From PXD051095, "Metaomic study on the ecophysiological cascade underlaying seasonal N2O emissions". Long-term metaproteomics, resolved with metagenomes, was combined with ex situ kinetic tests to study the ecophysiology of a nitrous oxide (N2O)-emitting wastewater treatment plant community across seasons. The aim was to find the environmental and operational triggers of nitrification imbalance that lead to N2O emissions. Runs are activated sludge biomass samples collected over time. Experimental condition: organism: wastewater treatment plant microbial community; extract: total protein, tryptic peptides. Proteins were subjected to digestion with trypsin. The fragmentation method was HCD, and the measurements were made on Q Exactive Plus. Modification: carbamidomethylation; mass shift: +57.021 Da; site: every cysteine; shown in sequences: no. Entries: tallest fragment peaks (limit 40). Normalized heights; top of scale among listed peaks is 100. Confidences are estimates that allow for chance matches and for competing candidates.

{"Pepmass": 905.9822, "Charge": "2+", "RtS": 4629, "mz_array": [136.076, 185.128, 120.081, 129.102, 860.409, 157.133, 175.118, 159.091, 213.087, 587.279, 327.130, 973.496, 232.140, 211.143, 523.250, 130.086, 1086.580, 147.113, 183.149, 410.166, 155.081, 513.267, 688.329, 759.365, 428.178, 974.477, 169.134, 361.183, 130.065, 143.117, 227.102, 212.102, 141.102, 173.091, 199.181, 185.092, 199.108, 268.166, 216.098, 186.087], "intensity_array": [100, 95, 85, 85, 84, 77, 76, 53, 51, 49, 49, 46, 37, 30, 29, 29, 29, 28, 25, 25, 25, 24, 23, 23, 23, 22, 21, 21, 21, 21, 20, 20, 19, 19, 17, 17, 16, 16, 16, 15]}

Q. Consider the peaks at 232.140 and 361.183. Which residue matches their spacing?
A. Spacing 129.043 -> glutamate (E), residue mass 129.043.

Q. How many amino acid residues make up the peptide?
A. 17 residues long.

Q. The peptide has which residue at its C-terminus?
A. Arginine, R.

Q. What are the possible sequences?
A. ALIPDNTLITATPEEGR [almost certain]

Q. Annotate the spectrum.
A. a_2 157.133; y_1 175.118; b_2 185.128; y_2 232.140; internal PDN 327.130; y_3 361.183; internal PDNT 428.178; y_5 587.279; y_6 688.329; y_7 759.365; y_8 860.409; y_9 973.496; y_10 1086.580

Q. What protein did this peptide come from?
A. Hexameric tyrosine-coordinated heme protein (HTHP) (BN381_250007, R4YY77, Candidatus Neomicrothrix), residues 2 to 18.

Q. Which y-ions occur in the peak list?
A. y1, y2, y3, y5, y6, y7, y8, y9 and y10.

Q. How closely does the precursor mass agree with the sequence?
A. Error +1.4 ppm vs. calculated m/z 905.9809.

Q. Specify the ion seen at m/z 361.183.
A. Ion y_3 is the peak at m/z 361.183: the last 3 residues (EGR), charge 1+.